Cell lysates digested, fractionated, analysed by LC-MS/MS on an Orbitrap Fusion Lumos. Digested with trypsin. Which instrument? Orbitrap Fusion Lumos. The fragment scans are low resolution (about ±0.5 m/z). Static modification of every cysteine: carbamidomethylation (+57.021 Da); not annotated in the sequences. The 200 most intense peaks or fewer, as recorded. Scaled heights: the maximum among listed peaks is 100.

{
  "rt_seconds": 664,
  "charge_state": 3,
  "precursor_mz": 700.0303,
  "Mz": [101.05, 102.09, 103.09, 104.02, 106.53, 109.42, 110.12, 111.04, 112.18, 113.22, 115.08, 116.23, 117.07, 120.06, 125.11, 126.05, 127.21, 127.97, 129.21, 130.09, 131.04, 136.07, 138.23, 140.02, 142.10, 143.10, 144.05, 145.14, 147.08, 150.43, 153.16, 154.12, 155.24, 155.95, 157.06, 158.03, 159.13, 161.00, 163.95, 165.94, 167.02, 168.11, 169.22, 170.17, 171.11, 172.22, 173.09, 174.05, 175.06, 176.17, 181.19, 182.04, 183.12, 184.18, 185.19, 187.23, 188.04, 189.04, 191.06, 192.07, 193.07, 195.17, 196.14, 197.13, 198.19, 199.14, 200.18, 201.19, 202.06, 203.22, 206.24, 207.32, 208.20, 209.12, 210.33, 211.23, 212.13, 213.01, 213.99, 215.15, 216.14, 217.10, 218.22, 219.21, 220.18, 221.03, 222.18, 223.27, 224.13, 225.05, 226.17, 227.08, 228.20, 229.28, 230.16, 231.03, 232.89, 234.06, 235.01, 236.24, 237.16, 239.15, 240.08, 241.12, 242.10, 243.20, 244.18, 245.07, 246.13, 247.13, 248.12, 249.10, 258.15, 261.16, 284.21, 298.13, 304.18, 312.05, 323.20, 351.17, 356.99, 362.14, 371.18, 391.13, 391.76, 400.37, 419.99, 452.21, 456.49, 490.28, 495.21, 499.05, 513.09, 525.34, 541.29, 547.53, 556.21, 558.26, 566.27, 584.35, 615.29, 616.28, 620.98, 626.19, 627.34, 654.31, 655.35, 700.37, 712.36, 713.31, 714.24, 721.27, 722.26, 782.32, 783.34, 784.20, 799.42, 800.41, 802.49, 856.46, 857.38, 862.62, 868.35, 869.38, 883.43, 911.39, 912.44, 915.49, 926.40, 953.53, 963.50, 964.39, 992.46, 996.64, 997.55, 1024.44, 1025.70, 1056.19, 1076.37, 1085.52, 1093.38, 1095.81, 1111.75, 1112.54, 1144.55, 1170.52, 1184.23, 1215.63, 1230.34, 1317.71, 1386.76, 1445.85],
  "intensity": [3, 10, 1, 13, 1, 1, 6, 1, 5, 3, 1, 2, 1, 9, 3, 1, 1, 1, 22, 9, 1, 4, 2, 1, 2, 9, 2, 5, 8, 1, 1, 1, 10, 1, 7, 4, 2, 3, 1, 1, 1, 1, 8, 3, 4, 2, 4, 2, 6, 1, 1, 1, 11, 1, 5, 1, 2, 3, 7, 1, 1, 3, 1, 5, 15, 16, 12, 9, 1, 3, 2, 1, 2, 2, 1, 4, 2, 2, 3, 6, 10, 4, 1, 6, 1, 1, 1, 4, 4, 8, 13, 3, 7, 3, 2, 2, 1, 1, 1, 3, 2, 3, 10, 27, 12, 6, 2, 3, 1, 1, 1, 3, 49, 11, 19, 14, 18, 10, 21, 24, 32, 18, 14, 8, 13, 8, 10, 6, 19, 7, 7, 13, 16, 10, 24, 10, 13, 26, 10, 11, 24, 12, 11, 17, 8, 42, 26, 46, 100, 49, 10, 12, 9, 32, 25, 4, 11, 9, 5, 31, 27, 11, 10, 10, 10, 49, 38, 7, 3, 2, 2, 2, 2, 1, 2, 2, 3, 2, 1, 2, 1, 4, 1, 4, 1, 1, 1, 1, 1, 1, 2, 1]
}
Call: TRPWLQELSMGSPGPVTNK [near certain]
Formula: C92H148N26O28S
Monoisotopic mass: 2097.0677 Da
Bonds covered: 13 of 18
Fragment annotation: 712.36 (y7); 713.31 (y7 isotope); 911.39 (b7); 258.15 (b2); 654.31 (b5); 782.32 (b6); 356.99 (y7 2+); 856.46 (y9); 241.12 (b2-NH3); 558.26 (y5); 615.29 (y6); 541.29 (b4 or y5-NH3); 362.14 (y3); 391.76 (b6 2+); 556.21 (b9 2+); 104.02 (M immonium); 616.28 (y6 isotope); 261.16 (y2); 799.42 (y8); 883.43 (a7); 869.38 (b16 2+); 240.08 (b2-H2O); 400.37 (y8 2+); 147.08 (y1)